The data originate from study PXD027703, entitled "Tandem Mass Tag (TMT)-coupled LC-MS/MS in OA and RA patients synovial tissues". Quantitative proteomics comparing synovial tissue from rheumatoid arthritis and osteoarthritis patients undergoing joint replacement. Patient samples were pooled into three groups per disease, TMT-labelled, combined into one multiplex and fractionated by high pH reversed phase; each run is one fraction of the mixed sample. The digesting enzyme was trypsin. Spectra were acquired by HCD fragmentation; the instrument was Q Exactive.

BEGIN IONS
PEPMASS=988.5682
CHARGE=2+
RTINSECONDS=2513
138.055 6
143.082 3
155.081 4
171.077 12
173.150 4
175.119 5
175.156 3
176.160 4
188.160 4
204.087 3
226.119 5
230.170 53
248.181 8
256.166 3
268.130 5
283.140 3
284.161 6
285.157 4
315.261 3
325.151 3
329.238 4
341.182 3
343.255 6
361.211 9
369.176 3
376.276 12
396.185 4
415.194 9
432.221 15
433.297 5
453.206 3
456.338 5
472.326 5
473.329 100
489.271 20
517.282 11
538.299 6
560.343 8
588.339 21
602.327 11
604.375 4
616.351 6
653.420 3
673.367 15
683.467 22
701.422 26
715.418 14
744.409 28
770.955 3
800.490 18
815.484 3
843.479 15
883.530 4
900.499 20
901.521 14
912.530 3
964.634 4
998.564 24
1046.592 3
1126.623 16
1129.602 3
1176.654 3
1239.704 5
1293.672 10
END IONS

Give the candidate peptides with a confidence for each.
[+229.1629]-MQVLVTYGGDPIPK[+229.1629]
How sure: very strong

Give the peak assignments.
cleaved tag at 230.170; b1 at 361.211; y1 at 376.276; y2 at 473.329; b2 at 489.271; y8²⁺ at 538.299; a3 at 560.343; b3 at 588.339; y4 at 683.467; b4 at 701.422; b5 at 800.490; b6-H2O at 883.530; y7 at 912.530; b7-H2O at 1046.592; y9 at 1176.654; b10 at 1293.672